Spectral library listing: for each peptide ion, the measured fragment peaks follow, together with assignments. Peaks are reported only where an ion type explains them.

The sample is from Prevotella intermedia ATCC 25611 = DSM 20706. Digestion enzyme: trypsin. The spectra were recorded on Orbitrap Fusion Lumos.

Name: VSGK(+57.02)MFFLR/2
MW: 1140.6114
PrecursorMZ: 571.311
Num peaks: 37
86.096 9 imm L/I
120.080 4 imm F
145.061 2 SG internal
158.092 4 y1-NH3
159.113 16 a2
169.097 11 b2-H2O
175.119 30 y1
187.107 13 b2
226.118 30 b3-H2O
243.145 3 GK(+57.02) internal
271.177 5 y2-NH3
288.203 9 y2
330.177 4 SGK(+57.02) internal
374.186 2 GK(+57.02)M internal
412.221 3 b4-NH3
418.243 3 y3-NH3
426.183 5 MFF internal
429.246 3 b4
435.271 20 y3
449.752 20 y6++
461.217 4 SGK(+57.02)M internal
478.263 33 y7++
512.773 8 y8-H2O++
521.779 99 y8++
560.286 4 b5
562.305 5 precursor-H2O++
565.313 2 y4-NH3
582.339 55 y4
707.357 2 b6
713.380 100 y5
854.416 2 b7
898.496 10 y6
938.487 2 y7-NH3
955.516 42 y7
1024.540 2 y8-H2O
1025.528 2 y8-NH3
1042.548 34 y8
Match confidence: 90%

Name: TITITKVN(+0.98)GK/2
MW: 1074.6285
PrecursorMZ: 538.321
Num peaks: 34
84.080 4 imm K-NH3
86.096 10 imm L/I
129.102 14 y1-H2O
130.086 3 y1-NH3
147.113 6 y1
186.123 3 y2-H2O
187.144 100 a2
204.134 10 y2
215.139 25 b2
230.150 6 TK internal
298.176 7 b3-H2O
316.186 9 b3
319.161 9 y3
329.218 1 TKV internal
343.197 2 KVN(+0.98) internal
380.731 2 y7++
400.219 1 y4-H2O
411.260 3 b4-H2O
418.229 6 y4
422.250 2 y8-H2O++
431.255 14 y8++
444.244 2 TKVN(+0.98) internal
444.281 2 TITK internal
487.797 2 y9++
529.314 4 precursor-H2O++
546.324 6 y5
629.360 4 y6-H2O
647.371 23 y6
742.446 2 y7-H2O
757.481 1 b7
760.455 10 y7
843.492 5 y8-H2O
861.501 50 y8
872.506 3 b8
Match confidence: 99%